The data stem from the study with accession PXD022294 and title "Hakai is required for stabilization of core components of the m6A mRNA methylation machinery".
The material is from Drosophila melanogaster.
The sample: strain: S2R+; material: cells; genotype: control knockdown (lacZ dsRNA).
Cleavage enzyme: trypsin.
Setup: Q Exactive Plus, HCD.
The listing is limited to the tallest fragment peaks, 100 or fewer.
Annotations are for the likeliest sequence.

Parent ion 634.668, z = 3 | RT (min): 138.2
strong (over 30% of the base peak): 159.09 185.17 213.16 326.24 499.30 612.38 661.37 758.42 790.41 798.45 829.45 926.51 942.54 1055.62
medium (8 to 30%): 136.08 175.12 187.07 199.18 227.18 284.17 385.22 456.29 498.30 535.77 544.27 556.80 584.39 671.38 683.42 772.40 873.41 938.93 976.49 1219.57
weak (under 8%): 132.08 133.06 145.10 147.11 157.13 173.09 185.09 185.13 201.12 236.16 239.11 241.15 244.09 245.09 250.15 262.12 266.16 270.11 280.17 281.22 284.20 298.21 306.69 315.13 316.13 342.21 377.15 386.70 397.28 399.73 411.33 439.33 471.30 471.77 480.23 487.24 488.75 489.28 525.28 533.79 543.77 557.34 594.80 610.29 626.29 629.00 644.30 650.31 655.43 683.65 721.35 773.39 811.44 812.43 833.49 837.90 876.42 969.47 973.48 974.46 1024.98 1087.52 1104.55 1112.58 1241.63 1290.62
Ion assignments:
immonium Y: 136.08
y1+: 147.11
internal-IA-CO: 157.13
immonium W: 159.09
internal-IA: 185.13
internal-AD: 187.07
internal-TH: 239.11
b4-H2O++: 241.15
internal-DQ: 244.09
b4++: 250.15
y2-H2O+: 266.16
y2+: 284.17
b5++: 306.69
internal-ADQ: 315.13
internal-WE: 316.13
b6++: 342.21
y3+: 385.22
y6-H2O++: 386.70
b7++: 399.73
a4+: 471.30
y7-NH3++: 480.23
y7++: 488.75
y4+: 498.30
b4+: 499.30
y8-H2O++: 543.77
y8-NH3++: 544.27
b9++: 556.80
a5+: 584.39
y9++: 610.29
b5+: 612.38
parent-NH3+++: 629.00
a6+: 655.43
y5+: 661.37
b6+: 683.42
y6-H2O+: 772.40
y6+: 790.41
b7+: 798.45
b8+: 926.51
y7+: 976.49
y8-NH3+: 1087.52
y8+: 1104.55
b9+: 1112.58
y9+: 1219.57
b10+: 1241.63
y10+: 1290.62
Best hit: RLTQIADQWEYLTHK [near certain]
Molecular formula: C86H132N24O25; Calculated mass: 1900.9795 Da; Cleavages seen: 11 of 14; From protein: Spectrin alpha chain (alpha-Spec, P13395); Species: Drosophila melanogaster; Order taken from the database: R1-Q4
Apparently also in the isolation window: LVLIASNTPALR/2 at m/z 634.39, with y1+ 175.12, b2+ 213.16, b3+ 326.24, b4+ 439.33, y4+ 456.29, y5+ 557.34, y6+ 671.38, y7+ 758.42, y8+ 829.45, y9+ 942.54, y10+ 1055.62